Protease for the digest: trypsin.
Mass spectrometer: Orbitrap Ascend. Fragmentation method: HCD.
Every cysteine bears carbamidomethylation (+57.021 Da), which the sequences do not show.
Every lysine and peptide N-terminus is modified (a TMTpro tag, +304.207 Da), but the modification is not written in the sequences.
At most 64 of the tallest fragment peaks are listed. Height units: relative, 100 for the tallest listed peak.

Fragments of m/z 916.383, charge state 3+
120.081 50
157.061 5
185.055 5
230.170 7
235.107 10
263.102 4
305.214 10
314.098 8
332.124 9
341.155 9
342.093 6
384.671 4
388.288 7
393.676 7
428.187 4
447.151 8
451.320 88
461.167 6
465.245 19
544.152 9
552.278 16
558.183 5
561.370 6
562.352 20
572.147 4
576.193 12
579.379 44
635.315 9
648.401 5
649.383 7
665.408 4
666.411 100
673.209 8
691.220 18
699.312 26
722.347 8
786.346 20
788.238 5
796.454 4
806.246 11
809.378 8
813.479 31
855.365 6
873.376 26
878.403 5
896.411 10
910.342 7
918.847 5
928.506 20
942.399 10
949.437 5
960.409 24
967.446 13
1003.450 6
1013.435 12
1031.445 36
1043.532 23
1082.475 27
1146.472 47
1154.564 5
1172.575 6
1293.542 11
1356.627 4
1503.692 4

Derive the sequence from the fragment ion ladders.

The precursor m/z of 916.383 at charge 3+ translates to a neutral mass of 2746.127 Da.

y series, read from the C-terminus, beginning at water plus a proton (19.018):
y1 451.320: +432.302 = K(+304.21)
y2 579.379: +128.059 = Q
y3 666.411: +87.032 = S
y4 813.479: +147.068 = F
y5 928.506: +115.027 = D
y6 1043.532: +115.026 = D
y7 1172.575: +129.043 = E
Taking the last y ion from MH+ leaves 1574.56 = residues left unassigned

b ladder (N-terminus first), start = proton (1.007):
b1 465.245: +464.238 = C(+57.02) with the terminal +304.21
b2 552.278: +87.033 = S
b3 699.312: +147.034 = M(+15.99)
b4 786.346: +87.034 = S
b5 873.376: +87.030 = S
b6 960.409: +87.033 = S
b7 1031.445: +71.036 = A
b8 1146.472: +115.027 = D
b9 1293.542: +147.070 = F

Joining the ladders at b 1293.542 and y 1172.575: 282.02 = residues left unassigned

Partial sequence: CSM[+15.9949]SSSADF(282.02 Da)EDDFSQK.

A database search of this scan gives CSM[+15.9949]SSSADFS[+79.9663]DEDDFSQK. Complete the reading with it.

282.02: S[+79.9663]D, 282.025 by calculation
Peptide mass: 2746.127 Da (calculated).

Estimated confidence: 99%
Explained peaks:
immonium F 120.081
int(FS) 235.107
int(DF) 263.102
whole tag 305.214
y1+ 451.320
b1+ 465.245
b2+ 552.278
y2-H2O+ 561.370
y2-NH3+ 562.352
y2+ 579.379
b3-CH4SO+ 635.315
y3-H2O+ 648.401
y3-NH3+ 649.383
y3+ 666.411
b3+ 699.312
b4-CH4SO+ 722.347
b4+ 786.346
y4-NH3+ 796.454
b5-CH4SO+ 809.378
y4+ 813.479
b5-H2O+ 855.365
b5+ 873.376
b6-CH4SO+ 896.411
y5+ 928.506
b6-H2O+ 942.399
b6+ 960.409
b7-CH4SO+ 967.446
a7+ 1003.450
b7-H2O+ 1013.435
b7+ 1031.445
y6+ 1043.532
b8-CH4SO+ 1082.475
b8+ 1146.472
y7-H2O+ 1154.564
y7+ 1172.575
b9+ 1293.542
y9-H3PO4+ 1356.627
y10-H3PO4+ 1503.692